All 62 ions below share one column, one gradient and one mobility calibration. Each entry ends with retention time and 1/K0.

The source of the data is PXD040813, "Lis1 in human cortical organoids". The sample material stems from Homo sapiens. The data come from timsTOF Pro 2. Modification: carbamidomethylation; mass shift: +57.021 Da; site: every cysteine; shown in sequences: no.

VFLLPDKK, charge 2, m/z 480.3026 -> 1/K0 0.827, RT 31.4 min
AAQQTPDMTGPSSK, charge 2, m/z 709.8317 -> 1/K0 0.916, RT 13.6 min
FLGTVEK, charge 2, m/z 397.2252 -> 1/K0 0.724, RT 19.4 min
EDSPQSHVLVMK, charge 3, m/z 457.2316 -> 1/K0 0.774, RT 25.4 min
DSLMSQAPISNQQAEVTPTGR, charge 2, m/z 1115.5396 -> 1/K0 1.159, RT 48.5 min
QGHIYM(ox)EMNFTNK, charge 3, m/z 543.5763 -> 1/K0 0.748, RT 30.7 min
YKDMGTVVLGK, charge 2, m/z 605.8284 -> 1/K0 0.880, RT 28.4 min
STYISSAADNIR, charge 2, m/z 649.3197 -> 1/K0 0.940, RT 31.8 min
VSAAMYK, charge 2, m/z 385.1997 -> 1/K0 0.691, RT 10.8 min
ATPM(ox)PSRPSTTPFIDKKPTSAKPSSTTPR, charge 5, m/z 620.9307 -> 1/K0 0.894, RT 24.7 min
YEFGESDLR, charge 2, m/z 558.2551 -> 1/K0 0.859, RT 35.9 min
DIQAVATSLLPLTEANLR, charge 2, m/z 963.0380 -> 1/K0 1.093, RT 87.6 min
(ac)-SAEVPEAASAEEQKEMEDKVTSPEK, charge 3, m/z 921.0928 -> 1/K0 1.046, RT 45.9 min
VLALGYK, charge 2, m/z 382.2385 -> 1/K0 0.698, RT 28.9 min
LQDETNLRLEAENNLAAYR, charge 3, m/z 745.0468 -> 1/K0 0.874, RT 50.0 min
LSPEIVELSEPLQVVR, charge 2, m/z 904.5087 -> 1/K0 1.061, RT 72.6 min
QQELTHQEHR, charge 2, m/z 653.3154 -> 1/K0 0.909, RT 0.1 min
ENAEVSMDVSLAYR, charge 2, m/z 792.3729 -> 1/K0 0.988, RT 60.1 min
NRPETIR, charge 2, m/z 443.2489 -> 1/K0 0.781, RT 3.6 min
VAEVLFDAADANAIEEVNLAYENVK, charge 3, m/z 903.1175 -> 1/K0 1.041, RT 87.0 min
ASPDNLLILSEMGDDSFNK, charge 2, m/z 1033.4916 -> 1/K0 1.132, RT 73.1 min
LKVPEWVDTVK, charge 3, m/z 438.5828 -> 1/K0 0.731, RT 49.9 min
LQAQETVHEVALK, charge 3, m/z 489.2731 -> 1/K0 0.766, RT 28.4 min
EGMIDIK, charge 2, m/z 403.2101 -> 1/K0 0.722, RT 28.6 min
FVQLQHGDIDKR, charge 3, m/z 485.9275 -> 1/K0 0.759, RT 18.7 min
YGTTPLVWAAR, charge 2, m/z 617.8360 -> 1/K0 0.896, RT 49.9 min
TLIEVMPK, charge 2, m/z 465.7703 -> 1/K0 0.768, RT 41.9 min
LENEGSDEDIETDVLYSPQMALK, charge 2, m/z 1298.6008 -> 1/K0 1.269, RT 67.4 min
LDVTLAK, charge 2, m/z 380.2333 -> 1/K0 0.706, RT 27.7 min
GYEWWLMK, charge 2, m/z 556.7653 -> 1/K0 0.831, RT 62.8 min
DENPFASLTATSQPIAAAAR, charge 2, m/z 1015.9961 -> 1/K0 1.123, RT 67.2 min
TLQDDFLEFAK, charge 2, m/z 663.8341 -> 1/K0 0.921, RT 65.4 min
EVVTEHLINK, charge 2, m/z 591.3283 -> 1/K0 0.852, RT 23.5 min
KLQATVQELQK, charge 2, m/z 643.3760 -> 1/K0 0.925, RT 19.7 min
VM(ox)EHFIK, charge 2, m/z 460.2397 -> 1/K0 0.800, RT 10.8 min
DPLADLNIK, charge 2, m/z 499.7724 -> 1/K0 0.804, RT 50.9 min
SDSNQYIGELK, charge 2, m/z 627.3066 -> 1/K0 0.886, RT 31.4 min
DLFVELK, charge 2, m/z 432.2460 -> 1/K0 0.779, RT 54.4 min
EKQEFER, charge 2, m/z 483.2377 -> 1/K0 0.794, RT 3.6 min
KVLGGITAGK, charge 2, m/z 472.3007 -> 1/K0 0.803, RT 3.9 min
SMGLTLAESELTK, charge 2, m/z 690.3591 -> 1/K0 0.962, RT 53.7 min
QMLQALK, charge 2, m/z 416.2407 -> 1/K0 0.762, RT 23.5 min
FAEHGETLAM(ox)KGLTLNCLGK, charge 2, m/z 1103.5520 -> 1/K0 1.184, RT 85.3 min
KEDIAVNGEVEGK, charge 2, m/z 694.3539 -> 1/K0 0.927, RT 16.0 min
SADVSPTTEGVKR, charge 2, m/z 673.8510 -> 1/K0 0.941, RT 10.4 min
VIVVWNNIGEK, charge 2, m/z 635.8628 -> 1/K0 0.901, RT 51.2 min
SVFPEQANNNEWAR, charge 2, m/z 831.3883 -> 1/K0 0.994, RT 42.7 min
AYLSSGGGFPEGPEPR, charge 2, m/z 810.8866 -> 1/K0 0.986, RT 43.6 min
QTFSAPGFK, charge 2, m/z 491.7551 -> 1/K0 0.790, RT 32.6 min
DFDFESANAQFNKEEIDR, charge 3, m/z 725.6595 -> 1/K0 0.904, RT 53.3 min
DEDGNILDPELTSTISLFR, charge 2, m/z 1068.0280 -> 1/K0 1.136, RT 93.2 min
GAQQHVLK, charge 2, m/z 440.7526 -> 1/K0 0.792, RT 3.6 min
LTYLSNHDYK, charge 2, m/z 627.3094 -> 1/K0 0.917, RT 20.1 min
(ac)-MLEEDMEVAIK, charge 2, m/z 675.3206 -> 1/K0 0.932, RT 73.8 min
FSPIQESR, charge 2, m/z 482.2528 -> 1/K0 0.803, RT 19.7 min
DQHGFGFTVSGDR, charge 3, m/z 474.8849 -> 1/K0 0.728, RT 35.6 min
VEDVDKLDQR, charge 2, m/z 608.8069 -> 1/K0 0.874, RT 15.2 min
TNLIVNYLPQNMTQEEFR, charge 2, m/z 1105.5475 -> 1/K0 1.172, RT 70.5 min
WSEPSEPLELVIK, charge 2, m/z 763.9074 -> 1/K0 0.968, RT 67.1 min
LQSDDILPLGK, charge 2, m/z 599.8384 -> 1/K0 0.868, RT 50.7 min
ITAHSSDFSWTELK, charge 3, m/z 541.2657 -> 1/K0 0.790, RT 46.4 min
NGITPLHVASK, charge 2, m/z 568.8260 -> 1/K0 0.865, RT 19.7 min